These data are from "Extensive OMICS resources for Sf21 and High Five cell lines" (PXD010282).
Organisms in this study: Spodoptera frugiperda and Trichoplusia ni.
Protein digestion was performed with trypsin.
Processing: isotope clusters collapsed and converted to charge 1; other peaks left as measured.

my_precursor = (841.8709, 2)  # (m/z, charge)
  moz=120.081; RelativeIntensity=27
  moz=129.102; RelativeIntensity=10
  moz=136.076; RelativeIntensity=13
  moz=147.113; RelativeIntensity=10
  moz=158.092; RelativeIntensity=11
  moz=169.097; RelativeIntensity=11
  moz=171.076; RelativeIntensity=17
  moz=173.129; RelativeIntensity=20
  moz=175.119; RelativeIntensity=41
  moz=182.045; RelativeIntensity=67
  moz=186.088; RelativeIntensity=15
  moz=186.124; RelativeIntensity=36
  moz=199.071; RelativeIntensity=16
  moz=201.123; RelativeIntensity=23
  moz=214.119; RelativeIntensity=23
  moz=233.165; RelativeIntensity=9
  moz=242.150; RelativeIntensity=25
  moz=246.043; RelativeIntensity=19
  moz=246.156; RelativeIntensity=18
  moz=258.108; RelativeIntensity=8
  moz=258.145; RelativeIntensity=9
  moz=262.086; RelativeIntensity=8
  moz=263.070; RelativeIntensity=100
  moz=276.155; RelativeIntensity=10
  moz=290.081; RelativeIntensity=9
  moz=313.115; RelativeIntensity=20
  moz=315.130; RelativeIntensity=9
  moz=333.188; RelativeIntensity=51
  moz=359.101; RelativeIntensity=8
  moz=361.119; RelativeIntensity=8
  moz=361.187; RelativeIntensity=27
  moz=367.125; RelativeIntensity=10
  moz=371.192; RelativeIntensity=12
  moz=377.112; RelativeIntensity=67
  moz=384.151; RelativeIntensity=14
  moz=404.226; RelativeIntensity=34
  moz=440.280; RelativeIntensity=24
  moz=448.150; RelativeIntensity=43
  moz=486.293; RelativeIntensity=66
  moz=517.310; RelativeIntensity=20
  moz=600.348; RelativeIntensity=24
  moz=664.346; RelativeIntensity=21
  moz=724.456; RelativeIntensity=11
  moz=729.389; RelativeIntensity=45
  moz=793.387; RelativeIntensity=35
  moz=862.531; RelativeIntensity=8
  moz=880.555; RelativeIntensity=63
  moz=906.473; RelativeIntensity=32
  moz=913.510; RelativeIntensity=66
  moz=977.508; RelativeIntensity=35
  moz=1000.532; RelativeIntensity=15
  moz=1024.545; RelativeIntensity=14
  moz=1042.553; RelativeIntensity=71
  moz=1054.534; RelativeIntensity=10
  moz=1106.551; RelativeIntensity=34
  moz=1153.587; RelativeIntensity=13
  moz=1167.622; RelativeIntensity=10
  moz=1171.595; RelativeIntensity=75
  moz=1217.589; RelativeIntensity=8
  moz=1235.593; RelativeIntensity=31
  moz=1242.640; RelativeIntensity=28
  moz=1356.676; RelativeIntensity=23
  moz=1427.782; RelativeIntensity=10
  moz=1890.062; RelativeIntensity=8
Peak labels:
m/z 175.119: y1
m/z 246.156: y2
m/z 333.188: y3
m/z 404.226: y4
m/z 517.310: y5
m/z 664.346: y6
m/z 793.387: y7
m/z 906.473: y8
m/z 977.508: y9
m/z 1106.551: y10
m/z 1235.593: y11
m/z 263.070: b2
m/z 377.112: b3
m/z 448.150: b4
m/z 158.092: y1-NH3
m/z 600.348: y6-CH4SO
m/z 729.389: y7-CH4SO
m/z 913.510: y9-CH4SO
m/z 1042.553: y10-CH4SO
m/z 1171.595: y11-CH4SO
m/z 1217.589: y11-H2O
m/z 1242.640: y12-CH4SO
m/z 1356.676: y13-CH4SO
m/z 199.071: b2-CH4SO
m/z 313.115: b3-CH4SO
m/z 359.101: b3-H2O
m/z 384.151: b4-CH4SO
m/z 315.130: internal NAE
Likeliest peptide: DM(ox)NAEEALEM(ox)LASAR (0.99)
Calculated monoisotopic mass: 1681.7287 Da; Share of listed intensity explained: 59%; Protein match: Protein Gawky isoform X1 (LOC118264424, A0A2H1WL85); Location: 761-775; Precursor neutral mass: 1681.727 Da; Stretches of unproven order: D1-M2